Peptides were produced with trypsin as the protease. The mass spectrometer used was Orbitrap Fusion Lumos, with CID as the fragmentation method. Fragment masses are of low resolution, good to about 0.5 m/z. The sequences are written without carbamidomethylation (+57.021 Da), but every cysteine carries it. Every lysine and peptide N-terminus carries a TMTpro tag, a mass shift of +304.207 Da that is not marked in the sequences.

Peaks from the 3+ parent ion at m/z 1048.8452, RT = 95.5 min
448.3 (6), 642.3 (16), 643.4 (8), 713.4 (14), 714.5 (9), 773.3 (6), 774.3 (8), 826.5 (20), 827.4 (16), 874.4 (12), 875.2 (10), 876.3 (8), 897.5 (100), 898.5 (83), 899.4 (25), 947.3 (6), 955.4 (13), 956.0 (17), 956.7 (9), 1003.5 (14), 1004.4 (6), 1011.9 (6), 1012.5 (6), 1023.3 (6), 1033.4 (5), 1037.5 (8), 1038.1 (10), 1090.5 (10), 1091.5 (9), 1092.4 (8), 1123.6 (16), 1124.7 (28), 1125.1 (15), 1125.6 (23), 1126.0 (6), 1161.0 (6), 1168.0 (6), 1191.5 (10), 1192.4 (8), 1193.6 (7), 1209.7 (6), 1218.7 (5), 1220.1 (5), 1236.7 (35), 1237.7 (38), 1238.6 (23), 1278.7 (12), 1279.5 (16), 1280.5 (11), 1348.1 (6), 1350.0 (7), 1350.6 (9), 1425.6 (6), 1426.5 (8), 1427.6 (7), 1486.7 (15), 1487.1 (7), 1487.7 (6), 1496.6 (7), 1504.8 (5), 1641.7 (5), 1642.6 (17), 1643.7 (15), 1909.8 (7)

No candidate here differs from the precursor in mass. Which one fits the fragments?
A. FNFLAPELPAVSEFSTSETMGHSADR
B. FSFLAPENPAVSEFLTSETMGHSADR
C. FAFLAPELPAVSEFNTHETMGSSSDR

A; FNFLAPELPAVSEFSTSETMGHSADR. The b and y ion matches total 18 for A, 7 for B and 3 for C.

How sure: very high
Ions assigned: 448.3 y4 | 642.3 y6 | 643.4 y6 isotope | 713.4 b3 or y13^2+ | 773.3 y7 | 826.5 b4 | 874.4 y8 | 897.5 b5 | 955.4 y18^2+ | 1003.5 y9 | 1004.4 y9 isotope | 1090.5 y10 | 1123.6 b7 | 1124.7 y21^2+ | 1191.5 y11 | 1192.4 y11 isotope | 1218.7 b8-H2O | 1236.7 b8 | 1278.7 y12 | 1425.6 y13 | 1641.7 y15